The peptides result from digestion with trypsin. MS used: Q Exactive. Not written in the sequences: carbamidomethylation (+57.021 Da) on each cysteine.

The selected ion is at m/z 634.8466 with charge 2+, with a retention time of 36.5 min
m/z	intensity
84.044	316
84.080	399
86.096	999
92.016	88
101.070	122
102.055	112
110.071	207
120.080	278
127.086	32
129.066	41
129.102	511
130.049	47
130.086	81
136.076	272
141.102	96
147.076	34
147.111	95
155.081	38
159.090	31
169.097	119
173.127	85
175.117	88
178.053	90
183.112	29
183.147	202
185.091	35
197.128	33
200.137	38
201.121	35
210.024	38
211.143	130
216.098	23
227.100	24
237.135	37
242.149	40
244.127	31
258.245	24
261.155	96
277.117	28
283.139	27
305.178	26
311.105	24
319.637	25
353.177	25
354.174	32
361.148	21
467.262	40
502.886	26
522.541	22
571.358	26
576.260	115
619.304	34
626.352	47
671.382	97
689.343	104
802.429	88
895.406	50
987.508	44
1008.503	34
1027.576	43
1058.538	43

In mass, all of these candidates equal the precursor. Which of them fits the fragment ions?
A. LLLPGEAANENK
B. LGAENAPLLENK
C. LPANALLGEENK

Answer: C

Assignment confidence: 99%
Ions assigned: 84.044: imm(E-18), 84.080: imm(K-17), 86.096: imm(L/I), 102.055: imm(E), 129.102: y1-18, 130.086: y1-17, 147.111: y1, 183.147: a2, 211.143: b2, 244.127: y2-17, 261.155: y2, 283.139: internal PAN, 354.174: internal PANA, 467.262: b5, 576.260: y5, 689.343: y6, 802.429: y7, 987.508: y9, 1058.538: y10